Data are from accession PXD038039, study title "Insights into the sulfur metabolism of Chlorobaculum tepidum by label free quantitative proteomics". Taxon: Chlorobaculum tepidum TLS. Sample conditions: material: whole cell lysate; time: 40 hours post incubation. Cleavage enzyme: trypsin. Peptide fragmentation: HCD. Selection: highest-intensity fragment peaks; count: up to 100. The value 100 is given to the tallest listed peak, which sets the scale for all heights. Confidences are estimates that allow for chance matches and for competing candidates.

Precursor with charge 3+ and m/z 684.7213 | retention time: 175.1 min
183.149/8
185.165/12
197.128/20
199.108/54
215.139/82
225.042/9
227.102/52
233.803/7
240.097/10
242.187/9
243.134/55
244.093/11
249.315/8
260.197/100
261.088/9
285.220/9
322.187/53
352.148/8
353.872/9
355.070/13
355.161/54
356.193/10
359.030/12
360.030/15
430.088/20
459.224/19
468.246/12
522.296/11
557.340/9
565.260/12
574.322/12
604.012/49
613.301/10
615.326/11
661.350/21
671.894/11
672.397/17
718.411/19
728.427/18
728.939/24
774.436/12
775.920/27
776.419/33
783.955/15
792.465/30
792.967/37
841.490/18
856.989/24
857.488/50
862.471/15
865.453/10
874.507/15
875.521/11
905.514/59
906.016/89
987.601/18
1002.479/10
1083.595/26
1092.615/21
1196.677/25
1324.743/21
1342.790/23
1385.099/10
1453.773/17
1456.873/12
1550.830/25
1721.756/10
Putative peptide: IEPEQLNQLLRPVFDLK
Est. probability: 99%
Modified residues: none
Mass error: +0.3 ppm
Explained intensity: 52%
Backbone bonds with an ion: 9 of 16
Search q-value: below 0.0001
Source protein: Pyruvate, phosphate dikinase (ppd, Q8KBV0)
Protein positions: 390-406
Taxon: Chlorobaculum tepidum
Order not shown by the fragments: I1-E2, Q5-L6, N7-L9, P12-V13, F14-D15, L16-K17
Explained peaks:
ion	m/z
a2	215.139
y2-H2O	242.187
b2	243.134
y2	260.197
int(PEQ)	355.161
int(QLN)	356.193
int(PVFD)	459.224
int(PEQL)	468.246
y4	522.296
y15+++	604.012
y11++	671.894
y11++ iso1	672.397
y6	718.411
y13-NH3++	783.955
y13++	792.465
y13++ iso1	792.967
y14++	856.989
y7-NH3	857.488
y7	874.507
y15++	905.514
y15++ iso1	906.016
y8	987.601
y11	1342.790